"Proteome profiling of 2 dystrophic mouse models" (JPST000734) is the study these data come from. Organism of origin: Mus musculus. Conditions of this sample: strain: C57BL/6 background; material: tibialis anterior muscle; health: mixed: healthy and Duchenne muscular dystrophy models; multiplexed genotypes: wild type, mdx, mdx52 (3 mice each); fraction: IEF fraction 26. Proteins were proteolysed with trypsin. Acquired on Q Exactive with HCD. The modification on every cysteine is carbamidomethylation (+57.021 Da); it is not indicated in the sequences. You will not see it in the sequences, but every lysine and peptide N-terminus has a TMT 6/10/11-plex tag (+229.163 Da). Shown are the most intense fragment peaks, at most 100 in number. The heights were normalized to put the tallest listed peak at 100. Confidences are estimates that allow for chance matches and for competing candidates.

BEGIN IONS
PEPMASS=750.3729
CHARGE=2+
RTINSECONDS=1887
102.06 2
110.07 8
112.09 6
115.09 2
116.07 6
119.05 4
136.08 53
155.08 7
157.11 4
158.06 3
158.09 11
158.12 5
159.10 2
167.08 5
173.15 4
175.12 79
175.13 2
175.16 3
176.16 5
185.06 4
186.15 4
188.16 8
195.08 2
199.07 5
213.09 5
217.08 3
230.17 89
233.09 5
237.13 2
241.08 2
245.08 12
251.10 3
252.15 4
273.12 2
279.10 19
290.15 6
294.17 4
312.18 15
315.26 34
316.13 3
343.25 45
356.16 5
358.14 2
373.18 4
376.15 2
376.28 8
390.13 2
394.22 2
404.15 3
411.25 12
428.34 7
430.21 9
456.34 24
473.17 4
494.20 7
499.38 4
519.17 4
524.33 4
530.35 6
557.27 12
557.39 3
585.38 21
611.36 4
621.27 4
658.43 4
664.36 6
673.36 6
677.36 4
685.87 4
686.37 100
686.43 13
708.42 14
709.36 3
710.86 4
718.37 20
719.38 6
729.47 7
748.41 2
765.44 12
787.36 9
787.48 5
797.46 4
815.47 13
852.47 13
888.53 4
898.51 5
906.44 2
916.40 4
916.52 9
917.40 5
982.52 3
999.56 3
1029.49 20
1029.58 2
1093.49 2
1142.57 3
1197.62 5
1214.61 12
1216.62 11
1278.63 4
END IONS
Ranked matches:
* IIETETM[Oxidation]M[Oxidation]DR (prob. 0.90)
Mods: oxidation on M7 and oxidation on M8 | Monoisotopic mass: 1498.7210 Da | Precursor error: +6.8 ppm | Share of listed intensity explained: 43% | Protein's organism: Mus musculus | Observed mass: 1498.731 Da
Peak assignments: intact tag 230.17, y1 175.12, b1 343.25, a1 315.26, b2 456.34, b3 585.38, precursor-CH4SO++ 718.37, b5 815.47, b4 686.43, y1-NH3 158.09, b6 916.52, a2 428.34, y2 290.15, immonium R-NH3 112.09, b6-H2O 898.51, a5 787.48, b5-H2O 797.46, a4 658.43, a6 888.53, y3-CH4SO 373.18, y1-H2O 157.11, y5-CH4SO 621.27, a3 557.39, b7-CH4SO 999.56, y2-NH3 273.12, immonium E 102.06, y9-CH4SO 1093.49